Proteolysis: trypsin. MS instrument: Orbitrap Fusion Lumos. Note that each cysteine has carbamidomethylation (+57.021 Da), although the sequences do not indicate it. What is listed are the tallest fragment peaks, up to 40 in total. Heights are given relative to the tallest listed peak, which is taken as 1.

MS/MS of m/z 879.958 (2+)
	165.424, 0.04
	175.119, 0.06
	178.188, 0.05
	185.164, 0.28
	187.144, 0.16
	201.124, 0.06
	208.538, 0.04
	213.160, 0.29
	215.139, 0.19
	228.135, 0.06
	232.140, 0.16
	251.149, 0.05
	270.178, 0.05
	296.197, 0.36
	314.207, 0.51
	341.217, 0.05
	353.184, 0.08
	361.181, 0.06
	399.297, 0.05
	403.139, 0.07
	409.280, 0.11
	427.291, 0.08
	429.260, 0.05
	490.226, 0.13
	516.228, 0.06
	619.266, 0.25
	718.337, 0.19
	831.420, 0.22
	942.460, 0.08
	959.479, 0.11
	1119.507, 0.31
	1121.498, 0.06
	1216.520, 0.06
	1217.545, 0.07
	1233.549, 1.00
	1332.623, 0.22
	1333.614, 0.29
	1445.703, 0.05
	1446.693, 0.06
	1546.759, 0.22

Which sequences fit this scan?
LVTLVNCQLVEEEGR [99%]

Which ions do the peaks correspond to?
175.12	y(1)
232.14	y(2)
361.18	y(3)
490.23	y(4)
619.27	y(5)
718.34	y(6)
831.42	y(7)
959.48	y(8)
1119.51	y(9)
1233.55	y(10)
1332.62	y(11)
1445.70	y(12)
1546.76	y(13)
213.16	b(2)
314.21	b(3)
427.29	b(4)
942.46	y(8)-NH3
1216.52	y(10)-NH3
296.20	b(3)-H2O
409.28	b(4)-H2O
185.16	a(2)
399.30	a(4)
187.14	int TL-CO
201.12	int VT
215.14	int TL
341.22	int QLV
403.14	int NCQ
1333.61	y(11) iso1

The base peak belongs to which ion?
The peak at m/z 1233.549 is the ion y(10), which here means the last 10 residues (NCQLVEEEGR), charge 1+.